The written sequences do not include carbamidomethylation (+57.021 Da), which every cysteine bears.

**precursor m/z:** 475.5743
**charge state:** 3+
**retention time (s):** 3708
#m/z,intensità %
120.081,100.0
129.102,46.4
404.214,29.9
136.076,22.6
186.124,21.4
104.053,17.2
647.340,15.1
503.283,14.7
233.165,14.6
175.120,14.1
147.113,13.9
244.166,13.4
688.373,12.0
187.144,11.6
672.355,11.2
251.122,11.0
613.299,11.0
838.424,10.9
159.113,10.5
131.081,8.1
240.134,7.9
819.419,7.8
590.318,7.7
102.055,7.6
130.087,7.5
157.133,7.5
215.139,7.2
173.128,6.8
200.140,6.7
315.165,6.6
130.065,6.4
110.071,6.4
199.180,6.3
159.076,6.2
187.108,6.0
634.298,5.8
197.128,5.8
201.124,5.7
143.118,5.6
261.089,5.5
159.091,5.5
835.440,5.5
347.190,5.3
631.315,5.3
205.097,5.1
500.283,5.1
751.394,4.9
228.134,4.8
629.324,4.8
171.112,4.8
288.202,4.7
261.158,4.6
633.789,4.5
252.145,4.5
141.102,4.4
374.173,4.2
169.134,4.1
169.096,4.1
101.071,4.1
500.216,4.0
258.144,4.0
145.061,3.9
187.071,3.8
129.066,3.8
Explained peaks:
- a1+, 102.06
- M immonium, 104.05
- F immonium, 120.08
- b2-H2O+, 240.13
- y5++, 252.15
- b2+, 258.14
- y7-H2O++, 315.17
- y3+, 347.19
- MEL internal, 374.17
- y4+, 404.21
- b4-H2O+, 500.22
- y5+, 503.28
- y6+, 590.32
- b5-H2O+, 613.30
- y7-H2O+, 629.32
- b5+, 631.32
- y7+, 647.34
Call: EKMELFGSVGKAE, probability 99%
PTMs: none; Chemical formula: C62H101N15O21S; Calculated monoisotopic mass: 1423.7017 Da; Precursor mass error: -0.5 ppm; Share of listed intensity explained: 38%; Measured neutral mass: 1423.701 Da

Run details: Proteolysis was carried out with trypsin.